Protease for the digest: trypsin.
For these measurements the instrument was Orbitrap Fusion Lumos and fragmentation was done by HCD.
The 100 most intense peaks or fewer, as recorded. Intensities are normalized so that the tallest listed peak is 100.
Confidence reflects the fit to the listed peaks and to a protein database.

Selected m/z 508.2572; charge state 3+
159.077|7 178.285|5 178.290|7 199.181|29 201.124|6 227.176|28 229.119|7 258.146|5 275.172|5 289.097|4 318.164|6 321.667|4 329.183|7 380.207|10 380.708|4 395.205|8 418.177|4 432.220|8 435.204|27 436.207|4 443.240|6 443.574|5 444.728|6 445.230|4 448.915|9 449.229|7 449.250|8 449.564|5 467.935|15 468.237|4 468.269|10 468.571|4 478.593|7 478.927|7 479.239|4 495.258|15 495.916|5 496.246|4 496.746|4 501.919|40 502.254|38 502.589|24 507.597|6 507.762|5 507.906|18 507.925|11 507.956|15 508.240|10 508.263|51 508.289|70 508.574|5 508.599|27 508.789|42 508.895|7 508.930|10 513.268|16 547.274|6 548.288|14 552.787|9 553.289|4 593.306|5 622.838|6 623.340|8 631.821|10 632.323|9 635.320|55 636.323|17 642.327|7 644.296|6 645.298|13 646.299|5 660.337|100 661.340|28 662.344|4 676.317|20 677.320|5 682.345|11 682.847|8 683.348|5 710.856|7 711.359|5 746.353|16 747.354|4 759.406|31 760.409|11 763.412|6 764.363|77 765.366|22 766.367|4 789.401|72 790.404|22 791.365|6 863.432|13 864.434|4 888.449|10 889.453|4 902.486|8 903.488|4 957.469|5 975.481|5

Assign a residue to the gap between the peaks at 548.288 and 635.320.
That is a gap of 87.032, so it matches serine (S) (residue mass 87.032).

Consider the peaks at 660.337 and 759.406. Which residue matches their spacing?
Peak-to-peak difference 99.069; matches valine (V), residue mass 99.068.

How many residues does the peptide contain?
The peptide has 13 residues.

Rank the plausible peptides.
KAEPSFVESLC[+57.0215]QK - 0.99

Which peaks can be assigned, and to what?
ion	m/z
y(2) +QK	275.172
y(3) +C[+57.0215]	435.204
y(4) +L	548.288
y(5) +S	635.320
y(5)^2	318.164
y(6) +E	764.363
y(7) +V	863.432
y(7)^2	432.220
b(3) +KAE	329.183
b(5) +PS	513.268
b(6) +F	660.337
b(7) +V	759.406
b(7)^2	380.207
b(8) +E	888.449
b(8)^2	444.728
b(9) +S	975.481
y(2)-NH3	258.146
y(3)-NH3	418.177
y(6)-H2O	746.353
y(8)-H2O^2	496.746
b(5)-H2O	495.258
b(6)-H2O	642.327
b(6)-H2O^2	321.667
b(9)-H2O	957.469
b(9)-H2O^2	479.239
internal-SL	201.124
internal-VE	229.119
internal-C[+57.0215]Q	289.097
b(7)^2 13C	380.708
y(3) 13C	436.207
b(8)^2 13C	445.230
y(5) 13C	636.323
b(6) 13C	661.340
b(6) 13C2	662.344
y(6)-H2O 13C	747.354
b(7) 13C	760.409
y(6) 13C	765.366
y(6) 13C2	766.367
y(7) 13C	864.434
b(8) 13C	889.453

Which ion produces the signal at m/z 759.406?
Ion: b(7). m/z: 759.406. Corresponds to the first 7 residues (KAEPSFV), charge 1+.

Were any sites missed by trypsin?
1, namely after K1.

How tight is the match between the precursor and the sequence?
The calculated m/z equals 508.2572; accordingly, the error equals 0.0 ppm.

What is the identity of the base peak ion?
That peak, m/z 660.337, is b(6): the first 6 residues (KAEPSF), charge 1+.